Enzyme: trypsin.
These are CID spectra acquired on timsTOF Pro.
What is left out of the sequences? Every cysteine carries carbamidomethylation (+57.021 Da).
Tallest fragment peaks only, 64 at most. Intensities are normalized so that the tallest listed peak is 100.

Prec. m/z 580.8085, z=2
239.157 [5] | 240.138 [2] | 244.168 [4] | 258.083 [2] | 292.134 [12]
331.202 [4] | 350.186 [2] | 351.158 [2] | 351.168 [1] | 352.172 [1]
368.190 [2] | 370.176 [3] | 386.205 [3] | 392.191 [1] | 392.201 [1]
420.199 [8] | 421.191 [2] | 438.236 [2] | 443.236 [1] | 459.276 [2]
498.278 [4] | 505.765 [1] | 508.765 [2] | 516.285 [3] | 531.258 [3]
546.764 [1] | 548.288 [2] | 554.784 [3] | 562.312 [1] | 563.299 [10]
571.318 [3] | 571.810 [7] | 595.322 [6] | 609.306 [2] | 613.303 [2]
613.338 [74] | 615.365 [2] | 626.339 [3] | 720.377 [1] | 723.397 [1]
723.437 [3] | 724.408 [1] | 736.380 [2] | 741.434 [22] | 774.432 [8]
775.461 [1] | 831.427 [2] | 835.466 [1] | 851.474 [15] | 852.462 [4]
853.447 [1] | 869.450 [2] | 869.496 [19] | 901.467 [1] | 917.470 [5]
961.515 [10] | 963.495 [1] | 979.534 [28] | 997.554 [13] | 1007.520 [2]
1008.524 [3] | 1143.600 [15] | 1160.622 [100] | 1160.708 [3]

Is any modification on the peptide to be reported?
No reportable modification.

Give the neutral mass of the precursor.
The calculation (m/z − 1.00728) × 2 returns 1159.602 Da.

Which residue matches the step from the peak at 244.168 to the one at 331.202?
The match is serine (S): gap 87.034, residue mass 87.032.

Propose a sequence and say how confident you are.
1. YQQKPGQSPK - 0.99

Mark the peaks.
mz,ion
244.168,y2
292.134,b2
331.202,y3
370.176,internal-PGQS
392.201,a3
498.278,y5-H2O
516.285,y5
531.258,b4-NH3
548.288,b4
571.810,prec-H2O²⁺
595.322,y6-H2O
613.338,y6
724.408,y7-NH3
741.434,y7
851.474,y8-H2O
852.462,y8-NH3
869.496,y8
979.534,y9-H2O
997.554,y9
1160.622,prec

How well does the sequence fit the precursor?
Referenced to the computed m/z of 580.8066, the error is +3.3 ppm.

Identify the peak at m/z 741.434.
The peak at m/z 741.434 is the ion y7, which here means the last 7 residues (KPGQSPK), charge 1+.

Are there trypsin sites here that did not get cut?
The peptide contains none.

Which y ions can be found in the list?
y2, y3, y5, y6, y7, y8 and y9.